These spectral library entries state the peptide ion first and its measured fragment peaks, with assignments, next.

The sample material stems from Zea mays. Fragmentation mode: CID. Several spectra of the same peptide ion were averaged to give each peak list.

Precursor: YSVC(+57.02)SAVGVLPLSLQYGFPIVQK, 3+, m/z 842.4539
374.233/30 "y3"
393.242/21
518.752/20
539.310/31 "int. PLSLQ"
540.297/17
584.367/75 "y5"
650.249/15 "b6-H2O"
652.394/22
668.260/18 "b6"
702.372/17 "int. PLSLQY"
715.373/12
731.434/26 "y6"
745.414/75 "y13(2+)"
749.320/15 "b7-H2O"
759.393/13
767.329/31 "b7"
788.454/100 "y7"
801.956/30 "y14(2+)"
824.351/35 "b8"
905.406/24 "b9-H2O"
923.416/71 "b9"
951.516/75 "y8"
1018.487/17 "b10-H2O"
1036.499/62 "b10"
1079.574/43 "y9"
P(correct): 0.99

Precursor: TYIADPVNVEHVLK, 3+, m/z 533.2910
237.118/75 "a2"
265.112/28 "b2"
300.150/11 "int. IAD"
378.195/13 "b3"
428.256/7
480.214/16 "int. NVEH"
496.315/26 "y4"
509.281/11 "y9-NH3(2+)"
517.795/80 "y9(2+)"
539.272/7 "int. PVNVE"
546.252/11 "b5-H2O"
551.282/8
564.258/16 "b5"
566.799/9 "y10-NH3(2+)"
575.309/17 "y10(2+)"
580.282/10
610.826/13 "y11(2+)"
625.359/34 "y5"
661.313/13 "b6"
667.368/7 "y12(2+)"
667.868/8 "y12(2+) iso1"
676.331/24 "int. PVNVEH"
678.347/11
685.390/20
692.362/18
724.424/35 "y6"
734.410/11
775.397/21
821.448/14 "y7-NH3"
838.466/100 "y7"
849.438/12
888.483/14
890.425/8
937.533/32 "y8"
948.503/11
961.461/8
1003.508/7
1034.585/51 "y9"
1149.611/11 "y10"
1220.654/11 "y11"
P(correct): 0.99